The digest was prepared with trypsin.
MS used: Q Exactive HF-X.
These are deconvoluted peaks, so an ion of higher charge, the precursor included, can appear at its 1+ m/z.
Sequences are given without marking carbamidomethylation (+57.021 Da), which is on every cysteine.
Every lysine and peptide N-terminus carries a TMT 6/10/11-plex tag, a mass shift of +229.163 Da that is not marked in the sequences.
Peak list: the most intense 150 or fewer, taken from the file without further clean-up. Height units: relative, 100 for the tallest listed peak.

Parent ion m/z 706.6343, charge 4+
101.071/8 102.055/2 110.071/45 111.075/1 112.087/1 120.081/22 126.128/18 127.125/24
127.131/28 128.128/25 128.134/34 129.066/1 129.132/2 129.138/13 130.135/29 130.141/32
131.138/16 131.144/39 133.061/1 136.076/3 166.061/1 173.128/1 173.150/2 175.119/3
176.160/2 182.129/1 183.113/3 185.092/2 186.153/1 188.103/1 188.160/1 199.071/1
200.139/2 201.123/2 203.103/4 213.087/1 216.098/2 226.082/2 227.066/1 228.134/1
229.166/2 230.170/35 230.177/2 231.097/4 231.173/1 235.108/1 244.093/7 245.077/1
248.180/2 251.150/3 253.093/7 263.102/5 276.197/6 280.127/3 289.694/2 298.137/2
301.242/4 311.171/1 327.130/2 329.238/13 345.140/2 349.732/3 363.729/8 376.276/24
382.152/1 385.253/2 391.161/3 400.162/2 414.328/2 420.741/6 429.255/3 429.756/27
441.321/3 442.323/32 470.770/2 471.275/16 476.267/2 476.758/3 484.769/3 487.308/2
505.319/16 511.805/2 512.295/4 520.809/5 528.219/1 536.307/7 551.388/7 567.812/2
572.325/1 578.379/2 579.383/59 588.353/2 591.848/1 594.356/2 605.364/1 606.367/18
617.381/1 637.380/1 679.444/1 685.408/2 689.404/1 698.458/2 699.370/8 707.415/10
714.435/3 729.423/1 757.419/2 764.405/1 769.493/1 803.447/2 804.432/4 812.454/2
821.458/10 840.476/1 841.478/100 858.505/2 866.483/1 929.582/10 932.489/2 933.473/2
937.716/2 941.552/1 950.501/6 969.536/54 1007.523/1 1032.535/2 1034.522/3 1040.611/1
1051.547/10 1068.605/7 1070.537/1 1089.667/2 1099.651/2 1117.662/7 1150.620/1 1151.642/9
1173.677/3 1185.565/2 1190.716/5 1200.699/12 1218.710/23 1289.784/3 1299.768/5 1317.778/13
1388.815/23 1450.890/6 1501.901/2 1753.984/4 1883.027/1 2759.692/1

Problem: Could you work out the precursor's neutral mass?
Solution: 2822.508 Da, which is the difference m/z − 1.00728 multiplied by 4.

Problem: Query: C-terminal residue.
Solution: Lysine [K].

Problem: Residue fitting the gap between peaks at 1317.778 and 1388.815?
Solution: The distance between the peaks is 71.037, which fits the residue mass of alanine (A), 71.037.

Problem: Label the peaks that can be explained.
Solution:
376.276,y1+
536.307,y2+
699.370,y3+
812.454,y4+
1070.537,y6+
1185.565,y7+
929.582,b4+
1117.662,b6+
1218.710,b7+
1317.778,b8+
1388.815,b9+
1501.901,b10+
1753.984,b12+
1883.027,b13+
1099.651,b6-H2O+
1200.699,b7-H2O+
1299.768,b8-H2O+
1089.667,a6+
1190.716,a7+
1289.784,a8+
102.055,imm(E)
110.071,imm(H)
136.076,imm(Y)
230.170,intact tag
126.128,reporter
127.125,reporter
127.131,reporter
128.128,reporter
128.134,reporter
129.132,reporter
129.138,reporter
130.135,reporter
130.141,reporter
131.138,reporter
131.144,reporter
111.075,imm(H) 13C
231.173,intact tag 13C

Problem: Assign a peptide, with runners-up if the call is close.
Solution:
* KNLDSTTVAIHDEEIYCK: confident, 99%

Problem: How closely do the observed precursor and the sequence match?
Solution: From the calculated m/z, 706.6346, an error of -0.4 ppm follows.

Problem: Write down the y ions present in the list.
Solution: y1, y2, y3, y4, y6 and y7.

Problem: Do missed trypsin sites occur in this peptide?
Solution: No cut occurred after K1, so the count is 1.

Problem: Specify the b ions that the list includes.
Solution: b4, b6, b7, b8, b9, b10, b12 and b13.